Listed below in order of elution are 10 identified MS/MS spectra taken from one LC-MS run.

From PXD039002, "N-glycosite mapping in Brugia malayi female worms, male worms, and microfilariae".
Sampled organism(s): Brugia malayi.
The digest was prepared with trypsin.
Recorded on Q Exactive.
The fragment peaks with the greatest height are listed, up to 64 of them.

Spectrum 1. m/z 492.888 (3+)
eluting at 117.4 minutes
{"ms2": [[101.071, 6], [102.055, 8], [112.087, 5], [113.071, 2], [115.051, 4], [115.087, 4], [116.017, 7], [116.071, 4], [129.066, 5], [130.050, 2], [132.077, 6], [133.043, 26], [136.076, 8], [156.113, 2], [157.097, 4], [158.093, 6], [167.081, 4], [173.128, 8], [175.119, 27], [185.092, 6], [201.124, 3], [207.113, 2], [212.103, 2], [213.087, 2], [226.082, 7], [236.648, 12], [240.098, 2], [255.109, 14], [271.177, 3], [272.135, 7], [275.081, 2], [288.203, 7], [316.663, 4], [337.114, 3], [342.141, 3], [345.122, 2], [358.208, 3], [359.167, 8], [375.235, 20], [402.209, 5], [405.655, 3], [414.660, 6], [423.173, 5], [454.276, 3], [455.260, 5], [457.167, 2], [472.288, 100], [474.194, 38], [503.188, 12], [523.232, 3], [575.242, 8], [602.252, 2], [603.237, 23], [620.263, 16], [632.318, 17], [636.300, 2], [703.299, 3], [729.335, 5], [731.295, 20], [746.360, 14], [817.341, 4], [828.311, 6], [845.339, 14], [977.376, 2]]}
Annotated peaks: 175.119 = y1 | 288.203 = y2 | 375.235 = y3 | 472.288 = y4 | 236.648 = y4(2+) | 632.318 = y5 | 316.663 = y5(2+) | 746.360 = y6 | 272.135 = b2 | 359.167 = b3 | 474.194 = b4 | 603.237 = b5 | 731.295 = b6 | 845.339 = b7 | 423.173 = b7(2+) | 503.188 = b8(2+) | 158.093 = y1-17 | 271.177 = y2-17 | 358.208 = y3-17 | 454.276 = y4-18 | 455.260 = y4-17 | 729.335 = y6-17 | 255.109 = b2-17 | 342.141 = b3-17 | 457.167 = b4-17 | 828.311 = b7-17 | 414.660 = b7-17(2+) | 575.242 = a5 | 703.299 = a6 | 817.341 = a7 | 157.097 = internal-PS-28 | 167.081 = internal-PS-18 | 173.128 = internal-SL-28 | 185.092 = internal-PS | 201.124 = internal-SL | 275.081 = internal-NC(cam) | 345.122 = internal-C(cam)PS | 101.071 = immonium Q | 102.055 = immonium E | 112.087 = immonium R-17 | 133.043 = immonium C(cam)
Possible peptides:
1) DRSDEQNC(cam)PSLR	firm, 99%
Molecular formula: C56H93N21O24S; Precursor neutral mass: 1475.642 Da

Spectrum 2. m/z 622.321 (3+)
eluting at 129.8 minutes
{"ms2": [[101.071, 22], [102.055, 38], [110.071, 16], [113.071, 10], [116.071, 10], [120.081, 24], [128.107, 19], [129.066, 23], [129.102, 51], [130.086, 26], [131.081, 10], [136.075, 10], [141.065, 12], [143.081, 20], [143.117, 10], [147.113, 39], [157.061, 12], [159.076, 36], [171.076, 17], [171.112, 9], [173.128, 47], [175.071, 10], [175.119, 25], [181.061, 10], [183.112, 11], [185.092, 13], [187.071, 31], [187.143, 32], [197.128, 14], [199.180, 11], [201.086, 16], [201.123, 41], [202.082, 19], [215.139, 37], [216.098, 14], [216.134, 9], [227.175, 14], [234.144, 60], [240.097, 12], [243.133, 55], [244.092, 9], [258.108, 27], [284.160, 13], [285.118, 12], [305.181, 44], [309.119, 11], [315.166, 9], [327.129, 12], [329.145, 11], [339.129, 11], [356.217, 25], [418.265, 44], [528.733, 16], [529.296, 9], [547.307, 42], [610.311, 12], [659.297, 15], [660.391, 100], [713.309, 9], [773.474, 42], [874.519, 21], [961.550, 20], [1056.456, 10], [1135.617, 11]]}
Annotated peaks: 147.113 = y1 | 234.144 = y2 | 305.181 = y3 | 418.265 = y4 | 547.307 = y5 | 660.391 = y6 | 773.474 = y7 | 874.519 = y8 | 961.550 = y9 | 1135.617 = y11 | 201.123 = b2 | 315.166 = b3 | 659.297 = b7 | 129.102 = y1-18 | 130.086 = y1-17 | 216.134 = y2-18 | 529.296 = y5-18 | 183.112 = b2-18 | 713.309 = b8-17 | 173.128 = a2 | 101.071 = internal-AG-28 | 129.066 = internal-AG | 131.081 = internal-SA-28 | 141.065 = internal-SA-18 | 157.061 = internal-SS-18 | 159.076 = internal-SA | 175.071 = internal-SS | 187.071 = internal-GE | 187.143 = internal-TI-28 | 197.128 = internal-TI-18 | 199.180 = internal-IL-28 | 201.086 = internal-EA | 202.082 = internal-NS | 215.139 = internal-TI | 216.098 = internal-TN | 227.175 = internal-IL | 240.097 = internal-AGE-18 | 243.133 = internal-LE | 258.108 = internal-AGE | 329.145 = internal-AGEA | 356.217 = internal-ILE | 102.055 = immonium E
Possible peptides:
1) VTNSAGEASSSTILEIASK	firm, 99%
Molecular formula: C77H133N21O32; Protein: Prion-like-, putative (Bma-ketn-1, A0A4E9FQM8); Protein's organism: Brugia malayi; Precursor neutral mass: 1863.941 Da

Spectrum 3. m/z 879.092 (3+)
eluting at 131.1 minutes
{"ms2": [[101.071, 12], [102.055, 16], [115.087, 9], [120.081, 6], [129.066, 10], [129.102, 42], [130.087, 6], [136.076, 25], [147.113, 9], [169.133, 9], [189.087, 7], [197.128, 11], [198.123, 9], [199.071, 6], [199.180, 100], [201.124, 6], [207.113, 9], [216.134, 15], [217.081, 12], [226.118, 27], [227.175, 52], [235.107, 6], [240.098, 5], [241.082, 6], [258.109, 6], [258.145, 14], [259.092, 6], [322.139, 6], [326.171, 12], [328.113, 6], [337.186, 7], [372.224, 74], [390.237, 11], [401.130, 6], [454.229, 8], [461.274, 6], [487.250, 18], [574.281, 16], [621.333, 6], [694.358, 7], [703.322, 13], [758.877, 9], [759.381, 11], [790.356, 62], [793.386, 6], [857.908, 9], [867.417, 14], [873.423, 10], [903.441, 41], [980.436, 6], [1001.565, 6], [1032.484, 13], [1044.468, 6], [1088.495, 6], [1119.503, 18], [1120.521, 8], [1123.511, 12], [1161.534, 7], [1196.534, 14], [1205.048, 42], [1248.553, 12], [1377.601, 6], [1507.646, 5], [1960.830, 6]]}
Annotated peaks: 147.113 = y1 | 372.224 = y3 | 487.250 = y4 | 574.281 = y5 | 703.322 = y6 | 790.356 = y7 | 903.441 = y8 | 1032.484 = y9 | 1119.503 = y10 | 1248.553 = y11 | 1377.601 = y12 | 980.436 = y17(2+) | 1123.511 = y20(2+) | 1205.048 = y21(2+) | 227.175 = b2 | 390.237 = b3 | 461.274 = b4 | 1001.565 = b9 | 694.358 = b12(2+) | 758.877 = b13(2+) | 129.102 = y1-18 | 130.087 = y1-17 | 258.145 = y2-17 | 1196.534 = y21-17(2+) | 793.386 = b14-18(2+) | 857.908 = b15-18(2+) | 199.180 = a2 | 873.423 = precursor-17(3+) | 169.133 = internal-PV-28 | 189.087 = internal-ES-28 | 197.128 = internal-PV | 198.123 = internal-PQ-28 | 199.071 = internal-ES-18 | 201.124 = internal-IS | 207.113 = internal-YA-28 | 216.134 = internal-SK | 217.081 = internal-ES | 226.118 = internal-PQ | 235.107 = internal-YA | 240.098 = internal-EQ-18 | 241.082 = internal-EE-18 | 258.109 = internal-EQ | 259.092 = internal-EE | 322.139 = internal-YAS | 326.171 = internal-PVE | 454.229 = internal-PVEQ | 101.071 = immonium Q | 102.055 = immonium E | 136.076 = immonium Y | 759.381 = b13(2+) iso1
Possible peptides:
1) IIYASKPVEQEEESEISESDPQK	firm, 99%
Molecular formula: C113H179N27O45; Protein: Bm12983 (Bm12983, A0A0J9Y6B5); Protein's organism: Brugia malayi; Precursor neutral mass: 2634.254 Da

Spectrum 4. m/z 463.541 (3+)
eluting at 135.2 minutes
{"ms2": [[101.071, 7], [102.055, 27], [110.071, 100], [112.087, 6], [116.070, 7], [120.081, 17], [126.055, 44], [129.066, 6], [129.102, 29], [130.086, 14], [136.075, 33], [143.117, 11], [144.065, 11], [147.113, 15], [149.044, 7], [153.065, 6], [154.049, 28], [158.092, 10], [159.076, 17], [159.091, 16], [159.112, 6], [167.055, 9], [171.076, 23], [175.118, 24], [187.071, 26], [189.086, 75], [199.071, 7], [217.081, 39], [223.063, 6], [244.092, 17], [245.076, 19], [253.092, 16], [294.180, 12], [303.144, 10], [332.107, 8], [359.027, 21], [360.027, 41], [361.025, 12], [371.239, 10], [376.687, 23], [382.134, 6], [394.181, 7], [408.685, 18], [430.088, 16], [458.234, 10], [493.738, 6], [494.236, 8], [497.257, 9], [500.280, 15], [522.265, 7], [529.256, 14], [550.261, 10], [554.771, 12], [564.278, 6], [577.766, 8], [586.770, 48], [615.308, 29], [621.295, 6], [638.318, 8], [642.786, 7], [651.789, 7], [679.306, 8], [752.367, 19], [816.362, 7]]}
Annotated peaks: 175.118 = y1 | 564.278 = y4 | 679.306 = y5 | 816.362 = y6 | 408.685 = y6(2+) | 493.738 = y8(2+) | 529.256 = y9(2+) | 586.770 = y10(2+) | 217.081 = b2 | 332.107 = b3 | 158.092 = y1-17 | 153.065 = y2-17(2+) | 371.239 = y3-64 | 500.280 = y4-64 | 615.308 = y5-64 | 752.367 = y6-64 | 376.687 = y6-64(2+) | 497.257 = y9-64(2+) | 554.771 = y10-64(2+) | 577.766 = y10-18(2+) | 199.071 = b2-18 | 189.086 = a2 | 244.092 = internal-DAG | 382.134 = internal-HDE | 102.055 = immonium E | 110.071 = immonium H | 112.087 = immonium R-17
Possible peptides:
1) SEDAGLHDELM(ox)R	firm, 99%
Molecular formula: C55H89N17O23S; Precursor neutral mass: 1387.601 Da

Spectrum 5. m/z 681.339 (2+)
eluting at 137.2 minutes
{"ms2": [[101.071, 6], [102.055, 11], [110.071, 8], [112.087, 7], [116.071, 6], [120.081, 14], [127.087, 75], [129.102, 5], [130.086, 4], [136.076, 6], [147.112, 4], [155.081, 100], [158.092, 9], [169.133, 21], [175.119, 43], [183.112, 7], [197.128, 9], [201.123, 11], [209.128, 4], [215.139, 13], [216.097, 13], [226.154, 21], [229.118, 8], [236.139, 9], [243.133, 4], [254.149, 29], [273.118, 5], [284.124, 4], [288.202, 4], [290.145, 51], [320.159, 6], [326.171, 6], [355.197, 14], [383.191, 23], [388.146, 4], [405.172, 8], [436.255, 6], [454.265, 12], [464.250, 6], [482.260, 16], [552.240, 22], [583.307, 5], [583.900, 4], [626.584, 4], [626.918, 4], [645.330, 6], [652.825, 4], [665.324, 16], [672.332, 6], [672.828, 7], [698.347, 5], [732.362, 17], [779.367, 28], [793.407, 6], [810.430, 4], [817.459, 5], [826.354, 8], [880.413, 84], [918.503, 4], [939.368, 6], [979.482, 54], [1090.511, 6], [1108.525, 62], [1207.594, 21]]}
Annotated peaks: 175.119 = y1 | 290.145 = y2 | 405.172 = y3 | 552.240 = y4 | 665.324 = y5 | 779.367 = y6 | 880.413 = y7 | 979.482 = y8 | 1108.525 = y9 | 1207.594 = y10 | 652.825 = y11(2+) | 155.081 = b2 | 254.149 = b3 | 383.191 = b4 | 482.260 = b5 | 583.307 = b6 | 810.430 = b8 | 158.092 = y1-17 | 273.118 = y2-17 | 388.146 = y3-17 | 1090.511 = y9-18 | 236.139 = b3-18 | 464.250 = b5-18 | 793.407 = b8-17 | 127.087 = a2 | 226.154 = a3 | 355.197 = a4 | 454.265 = a5 | 672.332 = precursor-18(2+) | 672.828 = precursor-17(2+) | 169.133 = internal-PV-28 | 183.112 = internal-VT-18 | 197.128 = internal-PV | 201.123 = internal-VT | 216.097 = internal-TN | 229.118 = internal-VE | 326.171 = internal-PVE | 102.055 = immonium E | 112.087 = immonium R-17 | 120.081 = immonium F
Possible peptides:
1) GPVEVTNIFDDR	firm, 99%
Molecular formula: C59H92N16O21; Protein: non-specific serine/threonine protein kinase (bma-unc-22, A0A0K0JSP5); Protein's organism: Brugia malayi; Precursor neutral mass: 1360.663 Da

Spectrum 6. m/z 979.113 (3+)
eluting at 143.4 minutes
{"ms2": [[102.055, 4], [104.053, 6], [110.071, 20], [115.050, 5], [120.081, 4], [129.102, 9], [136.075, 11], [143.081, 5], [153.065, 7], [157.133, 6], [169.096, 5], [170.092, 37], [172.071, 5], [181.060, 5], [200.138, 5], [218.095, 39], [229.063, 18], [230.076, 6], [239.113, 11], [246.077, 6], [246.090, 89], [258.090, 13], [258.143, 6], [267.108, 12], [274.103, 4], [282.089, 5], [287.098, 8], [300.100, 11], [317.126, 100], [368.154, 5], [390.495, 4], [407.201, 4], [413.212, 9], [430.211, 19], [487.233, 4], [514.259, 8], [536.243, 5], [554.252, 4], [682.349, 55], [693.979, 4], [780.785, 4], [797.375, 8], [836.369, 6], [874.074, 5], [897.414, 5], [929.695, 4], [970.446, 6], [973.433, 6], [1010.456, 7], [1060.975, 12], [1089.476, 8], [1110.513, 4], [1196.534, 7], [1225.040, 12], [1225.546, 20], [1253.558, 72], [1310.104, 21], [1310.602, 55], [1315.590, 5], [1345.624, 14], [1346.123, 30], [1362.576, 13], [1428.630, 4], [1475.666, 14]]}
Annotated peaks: 413.212 = y3 | 514.259 = y4 | 682.349 = y6 | 797.375 = y7 | 1089.476 = y9 | 1362.576 = y12 | 1475.666 = y13 | 1010.456 = y18(2+) | 1060.975 = y19(2+) | 1110.513 = y20(2+) | 1196.534 = y22(2+) | 1225.040 = y23(2+) | 1253.558 = y24(2+) | 1310.104 = y25(2+) | 1345.624 = y26(2+) | 897.414 = y26(3+) | 246.090 = b2 | 317.126 = b3 | 430.211 = b4 | 487.233 = b5 | 129.102 = y1-18 | 258.143 = y2-18 | 536.243 = y9-18(2+) | 229.063 = b2-17 | 300.100 = b3-17 | 218.095 = a2 | 973.433 = precursor-17(3+) | 115.050 = internal-GG | 169.096 = internal-PA | 172.071 = internal-GGG | 230.076 = internal-GGD | 239.113 = internal-TH | 267.108 = internal-HE | 274.103 = internal-SGE | 287.098 = internal-GGGD | 368.154 = internal-THE | 407.201 = internal-PATH | 102.055 = immonium E | 104.053 = immonium M | 110.071 = immonium H | 136.075 = immonium Y | 1225.546 = y23(2+) iso1 | 1310.602 = y25(2+) iso1 | 1346.123 = y26(2+) iso1
Possible peptides:
1) NMAIGGGDVTSTENILSGEYEDPATHEK	firm, 99%
Molecular formula: C122H191N33O49S; Protein: Calcium-transporting ATPase (Bma-mca-3, A0A0J9XRD9); Protein's organism: Brugia malayi; Precursor neutral mass: 2934.317 Da

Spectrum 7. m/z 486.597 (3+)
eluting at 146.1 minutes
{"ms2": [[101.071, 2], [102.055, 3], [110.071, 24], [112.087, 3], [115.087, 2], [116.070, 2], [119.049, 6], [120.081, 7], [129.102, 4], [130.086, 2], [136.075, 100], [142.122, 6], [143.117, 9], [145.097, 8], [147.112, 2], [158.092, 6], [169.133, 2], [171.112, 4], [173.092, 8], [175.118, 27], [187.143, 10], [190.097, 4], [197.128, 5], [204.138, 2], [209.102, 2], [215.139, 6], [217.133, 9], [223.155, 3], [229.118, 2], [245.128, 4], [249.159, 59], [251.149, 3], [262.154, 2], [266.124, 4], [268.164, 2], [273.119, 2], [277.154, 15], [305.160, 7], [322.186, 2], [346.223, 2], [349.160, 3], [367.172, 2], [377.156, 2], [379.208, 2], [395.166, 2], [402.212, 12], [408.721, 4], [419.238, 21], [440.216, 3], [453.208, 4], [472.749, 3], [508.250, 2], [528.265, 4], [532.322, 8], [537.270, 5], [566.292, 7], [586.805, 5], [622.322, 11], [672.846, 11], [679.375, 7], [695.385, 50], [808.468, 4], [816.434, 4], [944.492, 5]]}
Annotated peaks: 175.118 = y1 | 453.208 = y3 | 566.292 = y4 | 679.375 = y5 | 816.434 = y6 | 408.721 = y6(2+) | 944.492 = y8 | 472.749 = y8(2+) | 537.270 = y9(2+) | 586.805 = y10(2+) | 622.322 = y11(2+) | 672.846 = y12(2+) | 215.139 = b2 | 158.092 = y1-17 | 273.119 = y2-17 | 528.265 = y9-18(2+) | 197.128 = b2-18 | 268.164 = b3-18 | 187.143 = a2 | 143.117 = internal-AV-28 | 145.097 = internal-TA-28 | 171.112 = internal-AV | 173.092 = internal-TA | 209.102 = internal-AH | 223.155 = internal-HL-28 | 229.118 = internal-VE | 249.159 = internal-LY-28 | 251.149 = internal-HL | 266.124 = internal-GAH | 277.154 = internal-LY | 322.186 = internal-AHL | 379.208 = internal-GAHL | 395.166 = internal-EGAH | 102.055 = immonium E | 110.071 = immonium H | 112.087 = immonium R-17 | 136.075 = immonium Y
Possible peptides:
1) ITAVEGAHLLYDR	firm, 99%
Molecular formula: C65H104N18O20; Precursor neutral mass: 1456.769 Da

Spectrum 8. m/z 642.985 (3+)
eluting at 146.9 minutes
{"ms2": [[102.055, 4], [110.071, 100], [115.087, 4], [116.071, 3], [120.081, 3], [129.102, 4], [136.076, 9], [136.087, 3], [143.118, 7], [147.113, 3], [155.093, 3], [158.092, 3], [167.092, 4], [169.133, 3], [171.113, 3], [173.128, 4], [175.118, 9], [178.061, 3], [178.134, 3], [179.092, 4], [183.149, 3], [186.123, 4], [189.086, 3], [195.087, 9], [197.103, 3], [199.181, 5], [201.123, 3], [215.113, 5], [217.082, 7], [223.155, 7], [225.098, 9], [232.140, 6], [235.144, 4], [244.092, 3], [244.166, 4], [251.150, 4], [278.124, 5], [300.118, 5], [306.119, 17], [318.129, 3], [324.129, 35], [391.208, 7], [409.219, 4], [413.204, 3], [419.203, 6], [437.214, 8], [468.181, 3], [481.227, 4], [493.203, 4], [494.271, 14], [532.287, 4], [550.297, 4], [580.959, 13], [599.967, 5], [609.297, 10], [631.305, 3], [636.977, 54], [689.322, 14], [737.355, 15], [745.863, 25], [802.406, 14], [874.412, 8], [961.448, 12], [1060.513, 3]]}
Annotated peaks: 175.118 = y1 | 232.140 = y2 | 494.271 = y4 | 609.297 = y5 | 737.355 = y6 | 874.412 = y7 | 961.448 = y8 | 481.227 = y8(2+) | 1060.513 = y9 | 689.322 = y12(2+) | 745.863 = y13(2+) | 802.406 = y14(2+) | 580.959 = y15(3+) | 599.967 = y16(3+) | 324.129 = b3 | 437.214 = b4 | 550.297 = b5 | 158.092 = y1-17 | 215.113 = y2-17 | 306.119 = b3-18 | 419.203 = b4-18 | 532.287 = b5-18 | 102.055 = a1 | 409.219 = a4 | 636.977 = precursor-18(3+) | 167.092 = internal-GH-28 | 173.128 = internal-IS-28 | 189.086 = internal-SE-28 | 195.087 = internal-GH | 197.103 = internal-SH-28 | 201.123 = internal-IS | 217.082 = internal-SE | 223.155 = internal-HI-28 | 225.098 = internal-SH | 244.092 = internal-QD | 251.150 = internal-HI | 300.118 = internal-SET-18 | 318.129 = internal-SET | 468.181 = internal-SHQD | 110.071 = immonium H | 136.076 = immonium Y
Possible peptides:
1) EGHIISETVSHQDYVGR	good, 90%
Molecular formula: C82H127N25O29; Precursor neutral mass: 1925.933 Da

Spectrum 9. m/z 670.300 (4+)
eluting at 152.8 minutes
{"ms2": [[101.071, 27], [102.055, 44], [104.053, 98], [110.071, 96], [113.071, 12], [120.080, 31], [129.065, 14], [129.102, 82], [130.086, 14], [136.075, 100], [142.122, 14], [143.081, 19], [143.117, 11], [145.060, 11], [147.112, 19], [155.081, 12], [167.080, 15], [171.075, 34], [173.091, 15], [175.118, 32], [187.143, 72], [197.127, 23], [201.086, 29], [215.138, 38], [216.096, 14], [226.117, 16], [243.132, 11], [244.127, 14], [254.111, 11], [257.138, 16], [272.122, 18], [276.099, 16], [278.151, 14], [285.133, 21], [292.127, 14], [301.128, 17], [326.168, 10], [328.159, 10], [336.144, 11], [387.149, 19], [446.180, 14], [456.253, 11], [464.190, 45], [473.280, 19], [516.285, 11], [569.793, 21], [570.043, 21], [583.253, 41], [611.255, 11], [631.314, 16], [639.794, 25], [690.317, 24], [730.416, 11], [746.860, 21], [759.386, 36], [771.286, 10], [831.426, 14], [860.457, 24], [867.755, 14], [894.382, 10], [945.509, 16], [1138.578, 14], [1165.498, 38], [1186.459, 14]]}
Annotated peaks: 147.112 = y1 | 278.151 = y2 | 894.382 = y7 | 1165.498 = y10 | 583.253 = y10(2+) | 639.794 = y11(2+) | 690.317 = y12(2+) | 746.860 = y13(2+) | 464.190 = b3 | 611.255 = b4 | 771.286 = b5 | 1186.459 = b9 | 129.102 = y1-18 | 130.086 = y1-17 | 446.180 = b3-18 | 272.122 = internal-DGV | 387.149 = internal-DGVD | 101.071 = immonium Q | 102.055 = immonium E | 104.053 = immonium M | 110.071 = immonium H | 120.080 = immonium F | 136.075 = immonium Y
Possible peptides:
1) YYHFC(cam)SQAELTIDGVDDKEEMK	good, 90%
Molecular formula: C116H172N28O41S2; Protein: BMA-MYO-3 (Bma-myo-3, A0A1P6BIP7); Protein's organism: Brugia malayi; Precursor neutral mass: 2677.171 Da

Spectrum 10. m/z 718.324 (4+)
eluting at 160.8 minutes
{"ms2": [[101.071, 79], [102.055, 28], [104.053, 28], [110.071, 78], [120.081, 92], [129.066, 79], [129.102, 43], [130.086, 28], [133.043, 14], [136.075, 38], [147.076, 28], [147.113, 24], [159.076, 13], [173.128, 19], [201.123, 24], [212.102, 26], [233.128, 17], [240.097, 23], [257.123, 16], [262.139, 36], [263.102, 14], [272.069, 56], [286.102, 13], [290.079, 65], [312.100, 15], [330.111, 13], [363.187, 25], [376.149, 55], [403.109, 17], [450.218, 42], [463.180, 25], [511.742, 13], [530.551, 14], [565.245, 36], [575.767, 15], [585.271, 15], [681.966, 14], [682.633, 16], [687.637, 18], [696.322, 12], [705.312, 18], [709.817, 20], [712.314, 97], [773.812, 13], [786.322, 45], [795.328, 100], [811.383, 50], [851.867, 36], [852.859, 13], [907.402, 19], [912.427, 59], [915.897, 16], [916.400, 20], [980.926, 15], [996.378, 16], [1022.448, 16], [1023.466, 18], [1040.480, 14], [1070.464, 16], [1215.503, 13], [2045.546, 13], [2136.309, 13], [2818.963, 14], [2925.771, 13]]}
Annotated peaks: 147.113 = y1 | 262.139 = y2 | 363.187 = y3 | 450.218 = y4 | 565.245 = y5 | 712.314 = y6 | 811.383 = y7 | 912.427 = y8 | 1040.480 = y9 | 290.079 = b2 | 795.328 = b13(2+) | 530.551 = b13(3+) | 851.867 = b14(2+) | 915.897 = b15(2+) | 129.102 = y1-18 | 130.086 = y1-17 | 1023.466 = y9-17 | 511.742 = y9-18(2+) | 575.767 = y10-18(2+) | 272.069 = b2-18 | 403.109 = b3-18 | 996.378 = b8-18 | 786.322 = b13-18(2+) | 102.055 = a1 | 173.128 = internal-LS-28 | 201.123 = internal-LS | 257.123 = internal-QQ | 263.102 = internal-FD | 376.149 = internal-PYD | 463.180 = internal-SPYD | 101.071 = immonium Q | 104.053 = immonium M | 110.071 = immonium H | 120.081 = immonium F | 133.043 = immonium C(cam) | 136.075 = immonium Y | 916.400 = b15(2+) iso1
Possible peptides:
1) EC(cam)MVYGHHLSPYDIQQTVFDSTDK	firm, 99%
Molecular formula: C125H184N32O42S2; Protein: Bm10202, isoform b (Bm10202, A0A1P6BFU0); Protein's organism: Brugia malayi; Precursor neutral mass: 2869.267 Da